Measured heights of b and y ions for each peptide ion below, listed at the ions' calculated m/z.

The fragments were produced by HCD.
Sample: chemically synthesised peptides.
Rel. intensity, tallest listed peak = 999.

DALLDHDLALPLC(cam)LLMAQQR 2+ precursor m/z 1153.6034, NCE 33
175.119 999 y1
187.071 71 b2
300.155 119 b3
502.273 112 y4
780.352 124 b7
893.436 128 b8
964.473 220 b9
1132.597 204 y9
1229.649 384 y10
1526.854 147 y13

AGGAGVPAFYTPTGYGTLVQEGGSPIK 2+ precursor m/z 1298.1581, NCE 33
129.066 32 b2
147.113 45 y1
186.087 82 b3
257.124 89 b4
260.197 9 y2
314.146 522 b5
357.250 199 y3
413.214 296 b6
444.282 47 y4
501.303 42 y5
510.267 37 b7
558.325 220 y6
581.304 35 b8
687.367 160 y7
728.373 73 b9
802.420 86 y16 2+
815.426 240 y8
852.944 38 y17 2+
891.436 47 b10
914.494 212 y9
992.484 26 b11
1027.578 128 y10
1092.055 45 y21 2+
1128.626 55 y11
1185.647 332 y12
1247.605 49 b14
1348.711 89 y13
1405.732 190 y14
1506.780 79 y15
1603.833 999 y16
1704.880 269 y17
1867.944 133 y18

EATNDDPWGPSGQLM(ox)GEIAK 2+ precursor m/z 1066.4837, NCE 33
147.113 218 y1
201.087 181 b2
218.150 434 y2
331.234 268 y3
517.298 380 y5
664.333 388 y6
777.417 198 y7
1146.582 847 y11
1203.604 999 y12
1486.736 427 y14

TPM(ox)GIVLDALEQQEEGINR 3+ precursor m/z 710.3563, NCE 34
175.119 679 y1
289.162 437 y2
402.246 162 y3
459.267 821 y4
516.249 295 b5
588.310 773 y5
615.317 459 b6
717.353 999 y6
728.401 154 b7
843.428 678 b8
845.411 801 y7
914.465 551 b9
973.470 559 y8
1027.549 148 b10
1102.512 527 y9
1156.592 82 b11
1215.596 69 y10

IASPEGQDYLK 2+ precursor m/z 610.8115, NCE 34
147.113 228 y1
185.128 812 b2
260.197 115 y2
272.160 180 b3
423.260 178 y3
475.235 999 y8 2+
518.751 177 y9 2+
538.287 132 y4
666.346 52 y5
723.367 691 y6
852.410 497 y7
949.463 876 y8
961.426 16 b9
1036.495 577 y9
1107.532 288 y10

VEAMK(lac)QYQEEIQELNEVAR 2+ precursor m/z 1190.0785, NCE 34
175.119 999 y1
229.118 359 b2
300.155 312 b3
345.224 124 y3
588.310 188 y5
701.394 229 y6
830.437 192 y7
958.495 328 y8
1329.664 249 y11
1457.723 171 y12
1620.786 414 y13
1748.845 168 y14

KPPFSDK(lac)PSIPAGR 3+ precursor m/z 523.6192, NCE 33
175.119 70 y1
200.619 193 y4 2+
226.155 55 b2
232.140 24 y2
257.161 9 y5 2+
303.178 91 y3
349.203 57 y7 2+
400.230 999 y4
436.729 30 b7 2+
449.261 5 y8 2+
470.276 22 b4
485.256 15 b8 2+
506.775 6 y9 2+
513.314 97 y5
528.772 19 b9 2+
557.308 9 b5
600.346 125 y6
672.335 79 b6
697.399 341 y7
872.451 261 b7
1056.536 89 b9
1169.620 30 b10